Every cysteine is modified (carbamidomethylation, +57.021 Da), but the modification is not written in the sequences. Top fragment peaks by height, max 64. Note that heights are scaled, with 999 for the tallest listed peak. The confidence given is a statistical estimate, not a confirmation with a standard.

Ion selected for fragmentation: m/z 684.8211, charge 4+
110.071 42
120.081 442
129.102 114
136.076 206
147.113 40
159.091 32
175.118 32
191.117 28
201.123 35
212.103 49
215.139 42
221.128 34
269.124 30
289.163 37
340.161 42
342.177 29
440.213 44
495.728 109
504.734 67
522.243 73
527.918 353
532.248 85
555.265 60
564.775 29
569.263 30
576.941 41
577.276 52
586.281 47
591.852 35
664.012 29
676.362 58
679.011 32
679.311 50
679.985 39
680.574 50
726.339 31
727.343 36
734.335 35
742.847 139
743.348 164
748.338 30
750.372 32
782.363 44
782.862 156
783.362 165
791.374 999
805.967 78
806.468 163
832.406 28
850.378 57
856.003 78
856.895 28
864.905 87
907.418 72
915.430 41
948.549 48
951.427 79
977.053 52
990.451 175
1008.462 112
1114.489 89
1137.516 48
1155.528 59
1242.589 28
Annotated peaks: {"y1": 175.118, "y2": 289.163, "y4": 532.248, "y5": 679.311, "y5^2": 340.161, "y7": 850.378, "y8": 951.427, "y9": 1114.489, "y10": 1242.589, "y13^2": 742.847, "y14^2": 791.374, "y14^3": 527.918, "y15^2": 864.905, "y15^3": 576.941, "y16^2": 915.430, "b5": 586.281, "b8": 907.418, "b9": 1008.462, "b9^2": 504.734, "b10": 1155.528, "y13-NH3^2": 734.335, "y14-H2O^2": 782.363, "y14-NH3^2": 782.862, "b7-H2O": 726.339, "b9-H2O": 990.451, "b9-H2O^2": 495.728, "b10-H2O": 1137.516, "b10-H2O^2": 569.263, "int PN": 212.103, "int PNG": 269.124, "Imm-H": 110.071, "Imm-F": 120.081, "Imm-Y": 136.076, "y15^3 iso1": 577.276, "y13^2 iso1": 743.348, "y14-NH3^2 iso1": 783.362}
Best match: MFHGLGTYTFPNGAKYTGNFNENR
How sure: 99%
Molecular formula: C123H174N34O36S
Monoisotopic mass: 2735.2551 Da
Precursor error: +0.1 ppm
Observed mass: 2735.255 Da

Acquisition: The fragments were produced by HCD. The sample consists of synthetic peptides.